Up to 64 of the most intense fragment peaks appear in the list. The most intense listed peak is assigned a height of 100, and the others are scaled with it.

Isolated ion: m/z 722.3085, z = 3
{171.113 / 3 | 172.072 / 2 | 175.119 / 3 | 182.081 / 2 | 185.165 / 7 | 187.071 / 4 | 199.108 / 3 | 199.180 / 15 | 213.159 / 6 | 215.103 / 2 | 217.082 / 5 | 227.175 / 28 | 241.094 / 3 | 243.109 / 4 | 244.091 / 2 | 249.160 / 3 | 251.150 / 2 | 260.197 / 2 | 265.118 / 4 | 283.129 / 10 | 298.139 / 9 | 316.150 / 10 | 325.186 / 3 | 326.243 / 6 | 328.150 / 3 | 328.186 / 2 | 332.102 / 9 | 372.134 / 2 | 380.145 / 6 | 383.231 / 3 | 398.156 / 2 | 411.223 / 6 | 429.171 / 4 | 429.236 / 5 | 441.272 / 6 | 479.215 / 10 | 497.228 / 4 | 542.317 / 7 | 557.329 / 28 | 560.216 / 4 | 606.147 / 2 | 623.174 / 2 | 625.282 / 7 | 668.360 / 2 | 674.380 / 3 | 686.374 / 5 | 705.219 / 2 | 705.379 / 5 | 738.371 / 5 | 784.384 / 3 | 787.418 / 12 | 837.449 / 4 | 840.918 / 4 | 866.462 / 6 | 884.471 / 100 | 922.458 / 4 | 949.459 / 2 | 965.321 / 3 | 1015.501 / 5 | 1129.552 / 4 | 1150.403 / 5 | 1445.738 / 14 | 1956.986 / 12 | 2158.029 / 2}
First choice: NGC(+57.02)MC(+57.02)VGEGANMPTEPEAIK
Confidence in the match: 99%
Mods: carbamidomethylation on C3 and carbamidomethylation on C5; Formula: C86H141N25O32S4; Calculated monoisotopic mass: 2163.9057 Da; Precursor mass error: -1.0 ppm; Matched intensity: 51%; Bonds covered: 11 of 19; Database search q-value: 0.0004; Measured neutral mass: 2163.904 Da; Residues whose order the peaks leave open: N1-G2, M4-C5, V6-G9, P16-A18, I19-K20
Peak assignments:
{171.113 / 3 [int(PT-CO)] | 172.072 / 2 [b2] | 175.119 / 3 [unassigned] | 182.081 / 2 [unassigned] | 185.165 / 7 [unassigned] | 187.071 / 4 [int(GE)] | 199.108 / 3 [int(PT)] | 199.180 / 15 [unassigned] | 213.159 / 6 [unassigned] | 215.103 / 2 [unassigned] | 217.082 / 5 [unassigned] | 227.175 / 28 [unassigned] | 241.094 / 3 [unassigned] | 243.109 / 4 [int(GAN)] | 244.091 / 2 [int(GEG)] | 249.160 / 3 [unassigned] | 251.150 / 2 [unassigned] | 260.197 / 2 [y2] | 265.118 / 4 [unassigned] | 283.129 / 10 [unassigned] | 298.139 / 9 [int(PEA)] | 316.150 / 10 [unassigned] | 325.186 / 3 [unassigned] | 326.243 / 6 [unassigned] | 328.150 / 3 [int(PTE)] | 328.186 / 2 [unassigned] | 332.102 / 9 [b3] | 372.134 / 2 [unassigned] | 380.145 / 6 [unassigned] | 383.231 / 3 [unassigned] | 398.156 / 2 [unassigned] | 411.223 / 6 [int(PEAI)] | 429.171 / 4 [unassigned] | 429.236 / 5 [unassigned] | 441.272 / 6 [unassigned] | 479.215 / 10 [unassigned] | 497.228 / 4 [unassigned] | 542.317 / 7 [unassigned] | 557.329 / 28 [y5] | 560.216 / 4 [unassigned] | 606.147 / 2 [b5-NH3] | 623.174 / 2 [b5] | 625.282 / 7 [int(PTEPEA)] | 668.360 / 2 [y6-H2O] | 674.380 / 3 [unassigned] | 686.374 / 5 [y6] | 705.219 / 2 [b6-NH3] | 705.379 / 5 [unassigned] | 738.371 / 5 [unassigned] | 784.384 / 3 [unassigned] | 787.418 / 12 [y7] | 837.449 / 4 [unassigned] | 840.918 / 4 [unassigned] | 866.462 / 6 [y8-H2O] | 884.471 / 100 [y8] | 922.458 / 4 [unassigned] | 949.459 / 2 [unassigned] | 965.321 / 3 [b9] | 1015.501 / 5 [y9] | 1129.552 / 4 [y10] | 1150.403 / 5 [b11] | 1445.738 / 14 [unassigned] | 1956.986 / 12 [unassigned] | 2158.029 / 2 [unassigned]}

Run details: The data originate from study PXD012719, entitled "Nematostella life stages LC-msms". Species of origin: Nematostella vectensis. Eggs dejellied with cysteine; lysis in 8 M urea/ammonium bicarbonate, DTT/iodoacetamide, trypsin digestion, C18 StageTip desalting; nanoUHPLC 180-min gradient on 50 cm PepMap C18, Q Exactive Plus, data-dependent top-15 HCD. Proteins were subjected to digestion with trypsin. These are deconvoluted peaks, so an ion of higher charge, the precursor included, can appear at its 1+ m/z.